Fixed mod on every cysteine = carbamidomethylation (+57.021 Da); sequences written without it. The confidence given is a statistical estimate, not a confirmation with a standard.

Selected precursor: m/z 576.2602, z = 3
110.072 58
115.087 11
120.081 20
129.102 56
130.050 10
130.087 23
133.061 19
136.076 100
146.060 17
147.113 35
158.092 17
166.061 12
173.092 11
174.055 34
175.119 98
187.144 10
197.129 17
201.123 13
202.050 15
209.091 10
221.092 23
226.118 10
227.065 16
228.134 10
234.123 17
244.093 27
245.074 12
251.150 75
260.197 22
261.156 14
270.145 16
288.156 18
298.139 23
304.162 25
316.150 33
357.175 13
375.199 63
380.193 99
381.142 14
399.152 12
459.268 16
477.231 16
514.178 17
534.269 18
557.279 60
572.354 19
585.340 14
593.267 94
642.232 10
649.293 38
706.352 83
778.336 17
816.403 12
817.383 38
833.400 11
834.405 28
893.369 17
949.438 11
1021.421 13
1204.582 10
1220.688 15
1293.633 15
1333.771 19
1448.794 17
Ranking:
1) LHEPGDEDQLW[Dioxidation]AER (90%)
Mods: dioxidation on W11 | Precursor mass error: -0.4 ppm | Bond coverage: 11 of 13 | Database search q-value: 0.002 | Observed mass: 1725.759 Da
Identified fragments: 380.193 -> b3; 175.119 -> y1; 593.267 -> y4; 706.352 -> y5; 251.150 -> b2; 375.199 -> y3; 110.072 -> immonium H; 817.383 -> y6-NH3; 649.293 -> b6; 834.405 -> y6; 244.093 -> int(DQ); 304.162 -> y2; 534.269 -> b5; 778.336 -> b7; 514.178 -> int(PGDED); 158.092 -> y1-NH3; 893.369 -> b8; 357.175 -> int(DQL); 1021.421 -> b9; 816.403 -> y6-H2O; 399.152 -> int(EPGD); 949.438 -> y7; 642.232 -> int(PGDEDQ)

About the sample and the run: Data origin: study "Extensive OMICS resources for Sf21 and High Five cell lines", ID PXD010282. Species in the dataset: Spodoptera frugiperda and Trichoplusia ni. Experimental condition: strain: Sf21; material: cells; extract: tryptic peptides, high pH reversed-phase prefractionated; method: MaxQuant Andromeda peak list, HCD FTMS. Proteins were digested with trypsin. Processing: isotope clusters collapsed and converted to charge 1; other peaks left as measured.